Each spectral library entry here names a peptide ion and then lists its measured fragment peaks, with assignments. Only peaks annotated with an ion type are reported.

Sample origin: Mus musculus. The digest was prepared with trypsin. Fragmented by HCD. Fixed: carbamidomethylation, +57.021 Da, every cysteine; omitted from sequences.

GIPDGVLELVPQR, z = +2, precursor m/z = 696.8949
101.071; 8 = imm. Q | 102.055; 9 = imm. E | 143.118; 36 = a2 | 169.133; 7 = internal VP-CO | 175.118; 21 = y1 | 185.092; 15 = internal PD-CO | 197.128; 14 = internal VP | 213.086; 39 = internal PD
243.133; 9 = internal LE | 270.108; 48 = internal PDG | 369.176; 51 = internal PDGV | 383.203; 14 = y3-NH3 | 400.229; 94 = y3 | 482.260; 13 = internal PDGVL | 499.298; 34 = y4 | 611.303; 13 = internal PDGVLE
611.841; 23 = y11^2 | 612.386; 40 = y5 | 741.423; 54 = y6 | 854.507; 100 = y7 | 953.579; 9 = y8 | 1010.596; 30 = y9 | 1125.625; 22 = y10 | 1222.678; 20 = y11
Match probability: 0.99

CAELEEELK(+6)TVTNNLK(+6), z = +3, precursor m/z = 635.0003
102.055; 20 = imm. E | 133.043; 39 = a1 | 135.122; 65 = y1-H2O | 136.106; 14 = y1-NH3 | 153.133; 25 = y1 | 204.080; 100 = a2 | 215.139; 27 = internal EL-CO | 232.075; 46 = b2
241.081; 8 = internal EE-H2O | 243.133; 25 = internal EL | 248.206; 8 = y2-H2O | 259.092; 17 = internal EE | 266.216; 11 = y2 | 361.117; 42 = b3 | 372.175; 11 = internal ELE | 388.134; 9 = internal EEE
501.217; 8 = internal ELEE | 595.350; 23 = y5 | 650.878; 12 = y11^2 | 694.417; 19 = y6 | 706.395; 8 = y12-H2O^2 | 715.400; 17 = y12^2 | 771.941; 17 = y13^2 | 795.465; 46 = y7
827.456; 14 = y14-H2O^2 | 836.462; 22 = y14^2 | 871.980; 11 = y15^2 | 929.580; 20 = y8 | 1042.663; 10 = y9
Match probability: 0.99

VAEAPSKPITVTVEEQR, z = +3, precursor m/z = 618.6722
102.055; 13 = imm. E | 143.118; 84 = a2 | 171.113; 100 = b2 | 173.092; 13 = internal AE-CO | 173.128; 45 = internal TV-CO | 175.119; 26 = y1 | 185.092; 21 = internal PS | 201.087; 29 = internal AE
201.123; 38 = internal TV | 216.134; 32 = internal SK | 272.124; 16 = internal AEA | 272.159; 13 = a3 | 300.155; 46 = b3 | 303.177; 33 = y2 | 313.187; 69 = internal PSK | 371.192; 15 = b4
384.224; 10 = internal APSK | 432.220; 18 = y3 | 561.262; 49 = y4 | 624.372; 12 = internal PSKPIT | 660.331; 33 = y5 | 742.408; 19 = y13^2 | 761.378; 65 = y6 | 860.447; 20 = y7
961.493; 19 = y8 | 1171.631; 87 = y10
Match probability: 0.99